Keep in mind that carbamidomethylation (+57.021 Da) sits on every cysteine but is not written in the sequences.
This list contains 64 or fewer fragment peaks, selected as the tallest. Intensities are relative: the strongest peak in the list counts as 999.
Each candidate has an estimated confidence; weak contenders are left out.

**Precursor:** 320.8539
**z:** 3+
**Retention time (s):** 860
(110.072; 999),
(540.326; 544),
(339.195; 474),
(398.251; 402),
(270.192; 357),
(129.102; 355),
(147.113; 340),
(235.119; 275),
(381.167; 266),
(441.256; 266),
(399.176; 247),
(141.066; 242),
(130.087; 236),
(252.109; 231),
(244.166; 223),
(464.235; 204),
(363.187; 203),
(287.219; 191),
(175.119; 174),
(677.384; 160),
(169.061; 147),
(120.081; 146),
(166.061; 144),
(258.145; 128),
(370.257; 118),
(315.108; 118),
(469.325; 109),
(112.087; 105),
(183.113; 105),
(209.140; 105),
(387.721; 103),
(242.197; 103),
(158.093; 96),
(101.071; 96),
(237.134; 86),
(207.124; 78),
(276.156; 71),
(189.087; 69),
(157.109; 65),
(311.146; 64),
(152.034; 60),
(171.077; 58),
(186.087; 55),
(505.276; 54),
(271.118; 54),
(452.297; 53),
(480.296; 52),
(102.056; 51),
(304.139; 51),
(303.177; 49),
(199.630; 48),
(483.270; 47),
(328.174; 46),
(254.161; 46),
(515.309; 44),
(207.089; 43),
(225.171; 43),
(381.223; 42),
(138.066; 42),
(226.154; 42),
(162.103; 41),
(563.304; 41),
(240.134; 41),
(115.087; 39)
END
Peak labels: y1 = 147.11, y2 = 276.16, y3 = 363.19, y4 = 464.24, y5 = 563.30, b2 = 270.19, b3 = 398.25, b3^2+ = 199.63, y1-18 = 129.10, y1-17 = 130.09, y2-18 = 258.15, b3-17 = 381.22, b4-17 = 480.30, a2 = 242.20, a3 = 370.26, imm(Q) = 101.07, imm(E) = 102.06, imm(R-17) = 112.09
Proposed sequence: RLQVTSEK, confident, 99%
PTMs: none
Calculated monoisotopic mass: 959.5400 Da
Intensity explained: 31%
Cleavages seen: 6 of 7
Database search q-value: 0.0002
Observed mass: 959.540 Da
Residues the ladder does not order: R1-L2

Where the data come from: Proteolysis was carried out with trypsin. Fragment spectra were generated by HCD and measured on Q Exactive HF.